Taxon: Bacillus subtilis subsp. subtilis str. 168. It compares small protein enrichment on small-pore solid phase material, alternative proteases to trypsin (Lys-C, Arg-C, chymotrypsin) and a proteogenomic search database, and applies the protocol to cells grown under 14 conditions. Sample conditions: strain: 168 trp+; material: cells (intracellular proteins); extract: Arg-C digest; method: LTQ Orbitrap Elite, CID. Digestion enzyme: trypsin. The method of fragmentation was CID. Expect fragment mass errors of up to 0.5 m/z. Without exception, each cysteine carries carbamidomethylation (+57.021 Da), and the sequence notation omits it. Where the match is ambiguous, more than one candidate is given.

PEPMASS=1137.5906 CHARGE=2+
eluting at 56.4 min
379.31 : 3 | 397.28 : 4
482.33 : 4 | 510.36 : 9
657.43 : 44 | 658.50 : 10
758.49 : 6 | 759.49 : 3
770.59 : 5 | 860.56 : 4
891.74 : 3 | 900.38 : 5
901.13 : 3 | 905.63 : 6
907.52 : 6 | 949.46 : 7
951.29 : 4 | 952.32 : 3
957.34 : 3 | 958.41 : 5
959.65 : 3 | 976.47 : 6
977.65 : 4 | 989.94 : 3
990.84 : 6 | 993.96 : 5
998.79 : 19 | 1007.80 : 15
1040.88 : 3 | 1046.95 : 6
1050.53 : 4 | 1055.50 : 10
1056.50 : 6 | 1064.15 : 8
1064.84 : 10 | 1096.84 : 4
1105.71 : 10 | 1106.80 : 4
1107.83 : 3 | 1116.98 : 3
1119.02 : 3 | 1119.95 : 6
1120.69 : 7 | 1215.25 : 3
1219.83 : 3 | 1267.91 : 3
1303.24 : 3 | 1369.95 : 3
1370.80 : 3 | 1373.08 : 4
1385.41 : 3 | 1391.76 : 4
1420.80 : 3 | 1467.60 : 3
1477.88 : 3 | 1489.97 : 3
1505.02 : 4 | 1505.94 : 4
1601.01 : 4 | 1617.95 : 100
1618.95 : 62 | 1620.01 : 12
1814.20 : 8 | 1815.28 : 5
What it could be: {"KIGMTQVFAENGDLIPVTVIE": "99%"}
Chemical formula: C102H168N24O32S; Share of listed intensity explained: 67%; Bond coverage: 12 of 20; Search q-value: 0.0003; Species: Bacillus subtilis; Peptide ends: one end was not made by the enzyme
Interpreted peaks: 657.43 y6, 658.50 y6 iso1, 758.49 b7, 759.49 b7 iso1, 770.59 y7, 905.63 b8, 976.47 b9, 977.65 b9 iso1, 998.79 y9, 1007.80 b19²⁺, 1055.50 y10 or b20-H2O²⁺, 1064.15 b20²⁺, 1105.71 b10, 1106.80 b10 iso1, 1219.83 b11, 1369.95 y13, 1370.80 y13 iso1, 1391.76 b13, 1505.02 b14, 1505.94 b14 iso1, 1601.01 b15-NH3, 1617.95 b15, 1618.95 b15 iso1, 1814.20 b17, 1815.28 b17 iso1